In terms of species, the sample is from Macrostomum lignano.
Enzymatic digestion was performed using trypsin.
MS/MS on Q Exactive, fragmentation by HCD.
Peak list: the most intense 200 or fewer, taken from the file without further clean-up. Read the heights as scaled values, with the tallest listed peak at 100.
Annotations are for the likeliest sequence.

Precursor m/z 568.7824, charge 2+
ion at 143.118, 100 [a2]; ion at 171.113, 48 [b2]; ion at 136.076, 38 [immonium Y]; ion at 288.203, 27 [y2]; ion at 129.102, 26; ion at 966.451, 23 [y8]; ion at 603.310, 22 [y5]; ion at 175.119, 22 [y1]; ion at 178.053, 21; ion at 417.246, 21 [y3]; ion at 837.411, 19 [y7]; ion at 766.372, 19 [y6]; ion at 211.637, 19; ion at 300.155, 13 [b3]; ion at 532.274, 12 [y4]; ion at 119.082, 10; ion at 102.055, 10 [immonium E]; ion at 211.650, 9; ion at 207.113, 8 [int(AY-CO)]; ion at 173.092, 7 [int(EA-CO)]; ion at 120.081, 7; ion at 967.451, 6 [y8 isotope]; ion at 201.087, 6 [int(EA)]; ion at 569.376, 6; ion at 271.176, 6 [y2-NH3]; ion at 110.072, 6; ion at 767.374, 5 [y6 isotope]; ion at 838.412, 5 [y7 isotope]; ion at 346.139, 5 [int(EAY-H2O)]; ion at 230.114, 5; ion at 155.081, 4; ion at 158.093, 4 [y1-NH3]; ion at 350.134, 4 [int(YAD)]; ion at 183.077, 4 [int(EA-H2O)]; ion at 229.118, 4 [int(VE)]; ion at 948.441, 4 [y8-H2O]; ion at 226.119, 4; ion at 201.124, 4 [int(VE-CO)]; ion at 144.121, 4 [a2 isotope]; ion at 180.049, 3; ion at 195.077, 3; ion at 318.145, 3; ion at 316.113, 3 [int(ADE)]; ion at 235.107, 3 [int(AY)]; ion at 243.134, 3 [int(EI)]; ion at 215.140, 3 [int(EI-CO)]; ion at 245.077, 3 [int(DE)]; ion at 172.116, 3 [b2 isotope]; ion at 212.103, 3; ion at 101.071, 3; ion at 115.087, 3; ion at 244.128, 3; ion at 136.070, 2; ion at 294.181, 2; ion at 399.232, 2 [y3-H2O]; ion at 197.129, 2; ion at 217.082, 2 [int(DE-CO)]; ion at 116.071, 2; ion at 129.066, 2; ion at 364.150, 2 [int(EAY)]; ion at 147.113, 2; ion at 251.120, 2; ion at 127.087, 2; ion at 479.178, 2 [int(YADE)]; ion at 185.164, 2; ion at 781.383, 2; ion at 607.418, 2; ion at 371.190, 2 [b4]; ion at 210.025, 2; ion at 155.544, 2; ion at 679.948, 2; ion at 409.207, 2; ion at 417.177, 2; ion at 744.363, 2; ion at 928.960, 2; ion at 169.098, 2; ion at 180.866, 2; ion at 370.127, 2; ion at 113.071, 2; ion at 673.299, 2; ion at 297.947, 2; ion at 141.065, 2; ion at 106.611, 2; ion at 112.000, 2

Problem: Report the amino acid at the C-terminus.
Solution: Arginine, written R.

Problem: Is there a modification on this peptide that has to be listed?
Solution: Negative.

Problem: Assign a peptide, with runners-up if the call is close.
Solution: {"AVEAYADEIR": "99%"}

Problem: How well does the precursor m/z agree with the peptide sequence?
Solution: m/z calculated: 568.7828. Resulting error: -0.6 ppm.

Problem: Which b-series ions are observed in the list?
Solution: b2, b3 and b4.

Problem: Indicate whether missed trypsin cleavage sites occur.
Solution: Zero.